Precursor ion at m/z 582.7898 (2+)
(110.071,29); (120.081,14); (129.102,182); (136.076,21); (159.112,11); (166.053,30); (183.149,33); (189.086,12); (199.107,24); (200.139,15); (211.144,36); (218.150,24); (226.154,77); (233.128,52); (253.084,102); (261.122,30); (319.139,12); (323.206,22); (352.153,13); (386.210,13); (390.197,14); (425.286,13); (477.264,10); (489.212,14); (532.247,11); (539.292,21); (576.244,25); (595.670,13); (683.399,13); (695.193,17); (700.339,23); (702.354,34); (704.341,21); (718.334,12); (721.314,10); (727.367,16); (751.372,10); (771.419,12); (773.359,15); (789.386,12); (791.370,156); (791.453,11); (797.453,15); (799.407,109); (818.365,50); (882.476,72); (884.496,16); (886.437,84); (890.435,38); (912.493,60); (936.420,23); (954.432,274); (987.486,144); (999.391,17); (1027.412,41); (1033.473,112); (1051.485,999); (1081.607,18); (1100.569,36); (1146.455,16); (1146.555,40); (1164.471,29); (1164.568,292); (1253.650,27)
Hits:
* IPYSKSHVSM[Oxidation], very strong
Explained intensity: 69% | Backbone bonds with an ion: 9 of 9 | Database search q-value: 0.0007 | From protein: Erythroid differentiation-related factor 1 (EDRF1, Q3B7T1) | Residues: 136-145 | Neutral mass: 1163.565 Da | Stretches of unproven order: none
Peak annotations:
166.053: y1
253.084: y2
352.153: y3
489.212: y4
576.244: y5
704.341: y6
791.370: y7
954.432: y8
1051.485: y9
211.144: b2
912.493: b8
189.086: y2-CH4SO
773.359: y7-H2O
890.435: y8-CH4SO
936.420: y8-H2O
987.486: y9-CH4SO
1033.473: y9-H2O
183.149: a2
884.496: a8
1164.568: prec
233.128: int(PY-CO)
261.122: int(PY)
700.339: int(PYSKSH)
110.071: H immonium
136.076: Y immonium

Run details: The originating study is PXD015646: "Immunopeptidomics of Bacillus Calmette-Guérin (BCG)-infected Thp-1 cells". Experimental condition: organism: Homo sapiens infected with Mycobacterium bovis BCG; strain: THP-1; material: macrophage-like cells (PMA-differentiated); treatment: infection with BCG-GFP; extract: HLA class I-bound peptides (W6/32 immunoprecipitation); fraction: pooled even HPLC fractions. Data were acquired on peptides that had not been treated with a protease. For these measurements the instrument was Orbitrap Fusion Lumos.